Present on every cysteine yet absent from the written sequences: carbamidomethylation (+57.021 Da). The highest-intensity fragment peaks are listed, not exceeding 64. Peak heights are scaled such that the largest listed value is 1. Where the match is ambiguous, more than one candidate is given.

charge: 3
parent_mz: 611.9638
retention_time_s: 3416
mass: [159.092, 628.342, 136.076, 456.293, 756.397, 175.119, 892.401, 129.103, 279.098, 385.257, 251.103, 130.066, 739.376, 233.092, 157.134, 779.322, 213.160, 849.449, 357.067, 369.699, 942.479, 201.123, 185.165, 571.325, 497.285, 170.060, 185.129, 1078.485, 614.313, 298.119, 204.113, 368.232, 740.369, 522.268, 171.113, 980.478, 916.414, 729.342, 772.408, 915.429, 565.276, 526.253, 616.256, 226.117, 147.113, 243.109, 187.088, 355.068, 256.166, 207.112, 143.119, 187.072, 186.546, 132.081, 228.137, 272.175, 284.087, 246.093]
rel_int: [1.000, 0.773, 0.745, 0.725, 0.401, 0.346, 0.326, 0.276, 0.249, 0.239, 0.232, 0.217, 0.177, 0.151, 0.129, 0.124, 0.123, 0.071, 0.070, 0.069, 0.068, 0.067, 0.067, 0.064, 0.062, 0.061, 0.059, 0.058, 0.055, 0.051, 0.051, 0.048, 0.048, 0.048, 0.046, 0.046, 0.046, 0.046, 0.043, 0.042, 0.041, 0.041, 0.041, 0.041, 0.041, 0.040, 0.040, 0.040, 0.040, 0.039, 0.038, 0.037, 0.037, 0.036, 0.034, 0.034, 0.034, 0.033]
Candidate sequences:
- YDADKGELWQGDAPLR, probability 99%
Mods: none; Calculated mass: 1832.8693 Da; Error: +0.1 ppm; Share of listed intensity explained: 69%; Bond coverage: 9 of 15; From protein: Two component transcriptional regulator, winged helix family (Pden_2600, A1B593); Position in protein: 145-160; Species: Paracoccus denitrificans; Observed mass: 1832.870 Da; Order not fixed by the main ion series: Y1-D2, A3-E7, P14-L15
Fragment assignments: imm. Y 136.08; imm. W 159.09; y1 175.12; internal-DA 187.07; a2 251.10; b2 279.10; y3-NH3 368.23; y7-H2O(2+) 369.70; y3 385.26; y4 456.29; y5 571.33; y6 628.34; y7-NH3 739.38; y7 756.40; b7 779.32; b8 892.40; y8 942.48; b9 1078.49

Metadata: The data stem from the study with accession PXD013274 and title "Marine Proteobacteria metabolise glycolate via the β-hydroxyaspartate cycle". Source organism: Paracoccus denitrificans PD1222. Sample details: strain: PD1222; material: cells; time: mid-exponential phase; extract: SDS lysate, tryptic peptides (SP3). Enzyme: trypsin. The experiment used Q Exactive as its mass spectrometer.